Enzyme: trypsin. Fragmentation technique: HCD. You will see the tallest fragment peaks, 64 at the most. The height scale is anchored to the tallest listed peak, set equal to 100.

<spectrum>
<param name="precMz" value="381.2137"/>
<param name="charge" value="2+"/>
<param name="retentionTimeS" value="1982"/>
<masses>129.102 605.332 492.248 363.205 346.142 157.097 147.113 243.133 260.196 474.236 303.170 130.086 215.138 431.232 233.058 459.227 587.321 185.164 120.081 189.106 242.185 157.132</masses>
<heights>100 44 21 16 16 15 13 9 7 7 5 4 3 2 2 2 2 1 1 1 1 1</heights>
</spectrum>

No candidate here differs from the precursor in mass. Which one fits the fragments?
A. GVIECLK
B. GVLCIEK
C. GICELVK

Result: A, GVIECLK.

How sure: confident, 99%
Peak assignments:
ion	m/z
y1	147.113
y2	260.196
y3	363.205
y4	492.248
y5	605.332
y5 2+	303.170
b2	157.097
y1-NH3	130.086
y4-H2O	474.236
y5-H2O	587.321
a2	129.102
a3	242.185
internal-IE-CO	215.138
internal-EC	233.058
internal-IE	243.133
internal-IEC	346.142
internal-IECL	459.227